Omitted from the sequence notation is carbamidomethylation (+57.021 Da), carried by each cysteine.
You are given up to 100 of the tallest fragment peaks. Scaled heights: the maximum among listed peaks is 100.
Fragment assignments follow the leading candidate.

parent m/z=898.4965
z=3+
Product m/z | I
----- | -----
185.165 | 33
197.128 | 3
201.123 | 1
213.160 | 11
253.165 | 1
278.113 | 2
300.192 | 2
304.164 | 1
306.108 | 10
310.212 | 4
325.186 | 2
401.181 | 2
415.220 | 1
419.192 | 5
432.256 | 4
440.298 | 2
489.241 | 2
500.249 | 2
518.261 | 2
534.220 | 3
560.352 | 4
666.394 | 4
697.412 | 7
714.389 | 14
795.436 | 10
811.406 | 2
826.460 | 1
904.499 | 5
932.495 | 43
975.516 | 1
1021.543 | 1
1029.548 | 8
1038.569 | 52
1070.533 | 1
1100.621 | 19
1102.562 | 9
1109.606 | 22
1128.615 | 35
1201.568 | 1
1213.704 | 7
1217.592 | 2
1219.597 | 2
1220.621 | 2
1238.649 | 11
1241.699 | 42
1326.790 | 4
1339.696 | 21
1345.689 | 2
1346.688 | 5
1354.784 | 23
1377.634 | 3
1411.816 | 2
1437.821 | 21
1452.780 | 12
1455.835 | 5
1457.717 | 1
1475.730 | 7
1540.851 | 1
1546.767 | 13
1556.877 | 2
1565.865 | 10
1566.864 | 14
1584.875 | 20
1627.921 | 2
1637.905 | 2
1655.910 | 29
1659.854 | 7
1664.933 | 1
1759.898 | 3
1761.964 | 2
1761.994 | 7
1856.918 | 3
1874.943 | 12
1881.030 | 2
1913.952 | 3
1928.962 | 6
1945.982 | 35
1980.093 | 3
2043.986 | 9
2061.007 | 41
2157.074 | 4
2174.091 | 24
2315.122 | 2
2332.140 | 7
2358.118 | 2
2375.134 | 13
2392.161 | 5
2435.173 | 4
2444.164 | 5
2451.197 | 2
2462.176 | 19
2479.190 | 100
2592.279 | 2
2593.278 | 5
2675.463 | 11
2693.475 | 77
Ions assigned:
| m/z | ion |
|---|---|
| 185.17 | internal VL-CO |
| 197.13 | internal PV |
| 213.16 | internal VL |
| 253.17 | b2-NH3 |
| 304.16 | y2 |
| 310.21 | internal PVL |
| 325.19 | b6-NH3 2+ |
| 401.18 | y3-NH3 |
| 415.22 | internal LTEA |
| 440.30 | b4 |
| 489.24 | y4 |
| 666.39 | b6 |
| 714.39 | y6 |
| 795.44 | b7 |
| 811.41 | y7-NH3 |
| 904.50 | a8 |
| 932.50 | b8 |
| 1021.54 | y9-NH3 |
| 1029.55 | b9 |
| 1038.57 | y9 |
| 1100.62 | a10 |
| 1109.61 | y10 |
| 1128.62 | b10 |
| 1213.70 | a11 |
| 1238.65 | y11 |
| 1241.70 | b11 |
| 1326.79 | a12 |
| 1339.70 | y12 |
| 1354.78 | b12 |
| 1437.82 | b13-H2O |
| 1452.78 | y13 |
| 1455.84 | b13 |
| 1556.88 | a14 |
| 1565.87 | y14 |
| 1566.86 | b14-H2O |
| 1584.88 | b14 |
| 1627.92 | a15 |
| 1637.91 | b15-H2O |
| 1655.91 | b15 |
| 1664.93 | y15 |
| 1761.99 | y16 |
| 1881.03 | y17-H2O |
| 1980.09 | b18 |
| 2693.48 | precursor |
Best hit: LRVAPEEHPVLLTEAPLNPKANRE (high, 99%)
Chemical formula: C119H197N35O36
Calculated mass: 2692.4660 Da
Matched intensity: 59%
Bond coverage: 14 of 23
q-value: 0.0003
Observed mass: 2692.468 Da
Stretches of unproven order: L1-A4, P5-E6, P16-N18, P19-K20, A21-N22, R23-E24

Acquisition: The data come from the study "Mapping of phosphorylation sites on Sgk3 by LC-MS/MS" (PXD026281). The specimen is from Homo sapiens. Conditions of this sample: strain: HEK 293T cells (expression host); material: purified recombinant Sgk3 protein; extract: GluC digest. The protease used was Glu-C. The mass spectrometer used for acquisition was Q Exactive. Fragment m/z values are singly charged equivalents where a charge could be assigned, and as recorded otherwise.